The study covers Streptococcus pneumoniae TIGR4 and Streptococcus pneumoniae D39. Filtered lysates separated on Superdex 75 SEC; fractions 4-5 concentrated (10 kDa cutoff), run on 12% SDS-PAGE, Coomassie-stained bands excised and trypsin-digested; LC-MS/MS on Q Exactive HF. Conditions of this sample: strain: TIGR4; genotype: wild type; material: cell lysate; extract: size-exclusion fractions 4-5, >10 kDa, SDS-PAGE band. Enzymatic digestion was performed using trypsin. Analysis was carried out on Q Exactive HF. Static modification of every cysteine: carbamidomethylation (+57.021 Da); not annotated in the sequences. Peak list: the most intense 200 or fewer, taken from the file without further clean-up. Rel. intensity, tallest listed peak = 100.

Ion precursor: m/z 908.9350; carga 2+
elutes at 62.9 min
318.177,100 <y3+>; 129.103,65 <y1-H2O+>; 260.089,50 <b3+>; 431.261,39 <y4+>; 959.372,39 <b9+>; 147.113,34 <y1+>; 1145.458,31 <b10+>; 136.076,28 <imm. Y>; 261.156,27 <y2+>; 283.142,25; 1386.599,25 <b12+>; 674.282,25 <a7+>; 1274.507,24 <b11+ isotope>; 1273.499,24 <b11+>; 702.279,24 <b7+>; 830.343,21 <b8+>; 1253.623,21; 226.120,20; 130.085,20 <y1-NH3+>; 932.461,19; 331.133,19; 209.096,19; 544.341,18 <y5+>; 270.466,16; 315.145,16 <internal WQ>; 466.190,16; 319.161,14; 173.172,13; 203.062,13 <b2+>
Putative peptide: SDGAYAHQEWQLIGNK (high, 99%)
Modifications: none; Formula: C80H117N23O26; Precursor error: +0.8 ppm; Explained intensity: 77%; Protein: 1,4-beta-N-acetylmuramidase, putative (lytC, A0A0H2ZNC0); Organism: Streptococcus pneumoniae; Observed mass: 1815.855 Da; Residues the ladder does not order: S1-D2, A4-H7